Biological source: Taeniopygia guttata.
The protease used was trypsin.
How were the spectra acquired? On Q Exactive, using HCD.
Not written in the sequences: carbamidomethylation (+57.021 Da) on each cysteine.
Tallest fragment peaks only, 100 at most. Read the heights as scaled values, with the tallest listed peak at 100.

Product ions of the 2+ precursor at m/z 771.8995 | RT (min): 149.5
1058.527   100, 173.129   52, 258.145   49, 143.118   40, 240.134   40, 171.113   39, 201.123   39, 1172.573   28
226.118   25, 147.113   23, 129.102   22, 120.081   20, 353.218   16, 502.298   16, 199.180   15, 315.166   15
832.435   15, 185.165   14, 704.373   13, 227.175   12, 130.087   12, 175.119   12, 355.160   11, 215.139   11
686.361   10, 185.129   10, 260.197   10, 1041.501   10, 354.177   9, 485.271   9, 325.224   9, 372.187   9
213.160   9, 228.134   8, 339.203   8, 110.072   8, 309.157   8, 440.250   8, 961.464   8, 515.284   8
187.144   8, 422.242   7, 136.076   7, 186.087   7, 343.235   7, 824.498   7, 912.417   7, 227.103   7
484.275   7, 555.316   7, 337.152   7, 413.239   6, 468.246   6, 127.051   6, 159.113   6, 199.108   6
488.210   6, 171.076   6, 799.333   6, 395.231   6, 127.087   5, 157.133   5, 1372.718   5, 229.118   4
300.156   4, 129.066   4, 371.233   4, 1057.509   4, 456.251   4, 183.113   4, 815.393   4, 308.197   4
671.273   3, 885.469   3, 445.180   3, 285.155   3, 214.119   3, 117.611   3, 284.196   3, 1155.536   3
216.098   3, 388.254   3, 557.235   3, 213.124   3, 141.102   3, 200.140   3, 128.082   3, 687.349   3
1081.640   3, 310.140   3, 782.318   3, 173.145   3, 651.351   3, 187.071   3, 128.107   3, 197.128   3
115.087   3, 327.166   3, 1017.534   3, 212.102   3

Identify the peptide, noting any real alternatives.
GISLNPEQW[Oxidation]NQLK (confidence 0.90)

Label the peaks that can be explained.
mz,ion
129.102,y1-H2O
130.087,y1-NH3
143.118,a2
147.113,y1
171.113,b2
173.129,int. IS-CO
183.113,int. IS-H2O
199.108,int. PE-CO
200.140,int. LN-CO
201.123,int. IS
212.102,int. NP
227.103,int. PE
228.134,int. LN
240.134,b3-H2O
258.145,b3
260.197,y2
315.166,int. SLN
337.152,int. PEQ-H2O
343.235,a4
353.218,b4-H2O
355.160,int. PEQ
371.233,b4
388.254,y3
445.180,int. QW[Oxidation]N
468.246,b5-NH3
485.271,b5
502.298,y4
557.235,int. PEQW[Oxidation]
687.349,y5-NH3
704.373,y5
799.333,int. PEQW[Oxidation]NQ
832.435,y6
1041.501,b9
1058.527,y8
1155.536,b10
1172.573,y9

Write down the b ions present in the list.
b2, b3, b4, b5, b9 and b10.

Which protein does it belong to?
Activated RNA polymerase II transcriptional coactivator p15 (SUB1, A0A674HLR3), residues 101 to 113.